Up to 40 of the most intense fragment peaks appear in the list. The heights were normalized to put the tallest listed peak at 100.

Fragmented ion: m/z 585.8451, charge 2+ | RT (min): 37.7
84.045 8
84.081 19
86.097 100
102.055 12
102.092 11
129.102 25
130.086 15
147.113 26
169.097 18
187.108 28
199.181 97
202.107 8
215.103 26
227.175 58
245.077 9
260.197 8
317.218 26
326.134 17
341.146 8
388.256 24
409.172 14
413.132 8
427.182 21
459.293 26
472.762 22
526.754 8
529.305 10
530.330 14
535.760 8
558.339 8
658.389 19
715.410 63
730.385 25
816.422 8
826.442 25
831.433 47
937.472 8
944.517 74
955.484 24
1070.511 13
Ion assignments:
ion	m/z
imm K-NH3	84.081
imm L/I	86.097
y(1)-H2O	129.102
y(1)-NH3	130.086
y(1)	147.113
y(2)-NH3	187.108
a(2)	199.181
b(2)	227.175
y(9)++	472.762
y(10)++	529.305
y(5)	558.339
y(7)	730.385
y(8)	831.433
y(9)	944.517
Top candidate: IILTGDRPTGK - 99%
Chemical formula: C51H91N15O16
Calculated monoisotopic mass: 1169.6768 Da
Matched intensity: 56%
Cleavages seen: 6 of 10
Protein: Tryptophan--tRNA ligase (trpS, D8DZI2)
Species: Segatella baroniae
Precursor neutral mass: 1169.676 Da

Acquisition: Organism of origin: Segatella baroniae B14. Conditions of this sample: strain: B14; material: cells; medium: M2-B. Proteolysis: trypsin. Mass spectrometer: Q Exactive HF. Fragmentation method: HCD.